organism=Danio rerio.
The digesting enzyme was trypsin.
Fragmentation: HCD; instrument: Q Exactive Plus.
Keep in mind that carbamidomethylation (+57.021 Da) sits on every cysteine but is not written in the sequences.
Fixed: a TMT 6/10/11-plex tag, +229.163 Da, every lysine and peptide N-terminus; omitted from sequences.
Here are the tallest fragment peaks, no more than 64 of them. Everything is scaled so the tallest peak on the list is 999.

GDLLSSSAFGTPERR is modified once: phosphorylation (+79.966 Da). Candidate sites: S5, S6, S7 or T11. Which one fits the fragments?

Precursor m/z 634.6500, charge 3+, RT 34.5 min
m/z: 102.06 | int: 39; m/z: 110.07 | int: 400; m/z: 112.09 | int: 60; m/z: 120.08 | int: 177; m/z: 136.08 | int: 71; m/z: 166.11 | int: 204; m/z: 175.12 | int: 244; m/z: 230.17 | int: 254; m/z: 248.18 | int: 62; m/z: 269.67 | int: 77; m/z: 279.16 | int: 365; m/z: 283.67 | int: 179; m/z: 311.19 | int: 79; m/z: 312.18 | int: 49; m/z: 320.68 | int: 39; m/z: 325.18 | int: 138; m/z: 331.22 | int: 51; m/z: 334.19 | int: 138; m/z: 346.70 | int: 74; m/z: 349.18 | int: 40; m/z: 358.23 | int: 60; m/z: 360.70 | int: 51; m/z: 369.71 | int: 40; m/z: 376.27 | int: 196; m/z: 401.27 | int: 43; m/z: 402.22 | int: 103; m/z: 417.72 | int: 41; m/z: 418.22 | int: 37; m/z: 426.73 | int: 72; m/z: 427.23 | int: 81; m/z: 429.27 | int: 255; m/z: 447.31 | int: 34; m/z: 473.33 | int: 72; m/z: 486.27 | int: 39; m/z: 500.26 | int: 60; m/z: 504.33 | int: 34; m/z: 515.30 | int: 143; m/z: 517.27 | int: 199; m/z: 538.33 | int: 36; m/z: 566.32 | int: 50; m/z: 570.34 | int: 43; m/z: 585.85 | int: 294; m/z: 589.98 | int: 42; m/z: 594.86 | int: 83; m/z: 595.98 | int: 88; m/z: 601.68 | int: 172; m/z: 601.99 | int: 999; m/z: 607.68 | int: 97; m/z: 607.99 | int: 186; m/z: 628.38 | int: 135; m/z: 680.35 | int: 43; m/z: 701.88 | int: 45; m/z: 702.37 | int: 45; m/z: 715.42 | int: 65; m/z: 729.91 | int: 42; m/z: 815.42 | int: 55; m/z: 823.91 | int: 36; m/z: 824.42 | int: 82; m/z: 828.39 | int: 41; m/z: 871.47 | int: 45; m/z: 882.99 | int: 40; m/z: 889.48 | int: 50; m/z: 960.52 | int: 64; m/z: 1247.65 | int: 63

Assigned site T11: GDLLSSSAFGT[+79.9663]PERR. Putting the modification on T11 matches b7+ at 889.48 and b8+ at 960.52; putting it on S7 does not. On the basis of b7+ at 889.48 and b8+ at 960.52, the site that fits is T11, not S6. With the modification on T11 there is a fit to b5+ at 715.42, b7+ at 889.48 and b8+ at 960.52; with it on S5 there is not.

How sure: 99%
Peak annotations: 102.06 imm(E); 112.09 imm(R-NH3); 120.08 imm(F); 166.11 y2++; 175.12 y1+; 230.17 cleaved tag; 279.16 y4++; 320.68 y5-H3PO4++; 331.22 y2+; 402.22 b2+; 515.30 b3+; 601.99 p-H3PO4+++; 628.38 b4+; 701.88 y13-H3PO4++; 715.42 b5+; 815.42 b14-H3PO4++; 871.47 b7-H2O+; 889.48 b7+; 960.52 b8+; 1247.65 b11-H3PO4+